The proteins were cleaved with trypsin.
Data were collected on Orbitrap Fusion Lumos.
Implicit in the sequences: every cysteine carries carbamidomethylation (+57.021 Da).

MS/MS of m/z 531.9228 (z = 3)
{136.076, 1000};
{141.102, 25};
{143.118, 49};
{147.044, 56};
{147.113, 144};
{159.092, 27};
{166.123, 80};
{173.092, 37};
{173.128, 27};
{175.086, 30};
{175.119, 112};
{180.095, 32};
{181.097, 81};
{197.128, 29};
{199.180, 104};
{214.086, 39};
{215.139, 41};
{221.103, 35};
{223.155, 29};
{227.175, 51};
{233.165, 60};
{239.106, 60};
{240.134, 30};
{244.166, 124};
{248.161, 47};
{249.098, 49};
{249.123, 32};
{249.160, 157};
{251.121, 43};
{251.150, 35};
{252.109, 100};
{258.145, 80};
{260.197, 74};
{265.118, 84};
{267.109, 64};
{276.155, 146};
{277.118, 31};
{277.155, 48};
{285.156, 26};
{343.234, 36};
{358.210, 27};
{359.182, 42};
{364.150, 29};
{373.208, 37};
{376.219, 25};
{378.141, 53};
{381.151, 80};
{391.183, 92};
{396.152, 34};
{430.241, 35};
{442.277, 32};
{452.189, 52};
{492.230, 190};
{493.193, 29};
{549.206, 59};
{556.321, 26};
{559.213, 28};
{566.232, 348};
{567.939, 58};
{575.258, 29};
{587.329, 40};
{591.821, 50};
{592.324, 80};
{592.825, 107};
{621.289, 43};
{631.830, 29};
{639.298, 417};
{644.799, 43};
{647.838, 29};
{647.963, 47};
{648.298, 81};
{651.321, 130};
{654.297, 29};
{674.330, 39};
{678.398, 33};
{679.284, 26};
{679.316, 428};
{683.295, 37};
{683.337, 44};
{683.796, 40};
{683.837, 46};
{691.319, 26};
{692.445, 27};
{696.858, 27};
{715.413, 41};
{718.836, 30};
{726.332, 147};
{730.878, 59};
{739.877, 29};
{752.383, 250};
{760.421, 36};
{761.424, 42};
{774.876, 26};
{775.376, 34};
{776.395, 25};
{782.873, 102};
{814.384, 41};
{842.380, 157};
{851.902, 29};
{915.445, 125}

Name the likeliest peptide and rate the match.
NHEAGGIYLFTDEK
Chance of being right: 99%

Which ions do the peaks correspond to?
{"immonium Y": 136.076, "y1": 147.113, "internal-HE-H2O": 249.098, "internal-FT": 249.123, "internal-IY-CO": 249.160, "b2": 252.109, "y2-H2O": 258.145, "internal-HE": 267.109, "y2": 276.155, "internal-IY": 277.155, "internal-FTD": 364.150, "b3": 381.151, "y3": 391.183, "b4": 452.189, "y4": 492.230, "internal-FTDE": 493.193, "b6-NH3": 549.206, "b6": 566.232, "y5-H2O": 621.289, "y5": 639.298, "a7": 651.321, "b7": 679.316, "y6": 752.383, "a8": 814.384, "b8": 842.380, "y7": 915.445}

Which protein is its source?
Putative monooxygenase YdhR (ydhR, P0ACX3), residues 47 to 60.